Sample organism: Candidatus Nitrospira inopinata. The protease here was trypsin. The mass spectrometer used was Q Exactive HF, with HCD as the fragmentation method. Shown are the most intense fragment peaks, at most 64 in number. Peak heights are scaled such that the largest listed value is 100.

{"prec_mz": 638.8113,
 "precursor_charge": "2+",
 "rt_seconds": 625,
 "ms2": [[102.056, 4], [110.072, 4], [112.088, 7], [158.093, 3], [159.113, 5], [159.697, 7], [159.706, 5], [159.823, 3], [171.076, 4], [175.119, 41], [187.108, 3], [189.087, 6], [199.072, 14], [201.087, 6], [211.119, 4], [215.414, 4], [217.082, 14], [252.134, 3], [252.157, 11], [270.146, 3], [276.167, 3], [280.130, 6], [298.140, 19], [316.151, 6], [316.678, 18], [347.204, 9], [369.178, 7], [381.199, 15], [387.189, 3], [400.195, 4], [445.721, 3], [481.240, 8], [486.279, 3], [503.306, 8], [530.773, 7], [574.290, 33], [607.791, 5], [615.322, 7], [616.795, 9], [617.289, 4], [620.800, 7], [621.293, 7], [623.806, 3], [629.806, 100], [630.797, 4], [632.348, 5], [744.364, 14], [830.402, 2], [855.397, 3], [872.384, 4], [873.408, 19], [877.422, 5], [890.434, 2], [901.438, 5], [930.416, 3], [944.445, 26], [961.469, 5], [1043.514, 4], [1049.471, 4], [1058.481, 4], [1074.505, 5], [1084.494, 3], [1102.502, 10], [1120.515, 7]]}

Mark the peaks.
y(1) +R	175.119
y(2) +T	276.167
y(3) +A	347.204
y(4) +R	503.306
y(5) +E	632.348
y(5)^2+	316.678
y(6)^2+ +E	381.199
y(7) +E	890.434
y(7)^2+	445.721
y(8) +A	961.469
y(8)^2+	481.240
y(9)^2+ +V	530.773
y(10)^2+ +S	574.290
b(2) +ES	217.082
b(3) +V	316.151
b(4) +A	387.189
b(8)	930.416
b(10) +AT	1102.502
y(1)-NH3	158.093
y(4)-NH3	486.279
y(5)-NH3	615.322
y(6)-NH3	744.364
y(7)-NH3	873.408
y(8)-NH3	944.445
y(9)-NH3	1043.514
b(2)-H2O	199.072
b(3)-H2O	298.140
b(4)-H2O	369.178
b(10)-H2O	1084.494
a(1)	102.056
a(2)	189.087
a(10)	1074.505
prec-H2O^2+	629.806
int(SV-CO)	159.113
int(SV)	187.108
int(AE)	201.087
imm. R-NH3	112.088

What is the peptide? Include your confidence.
1) ESVAEEERATR: 99%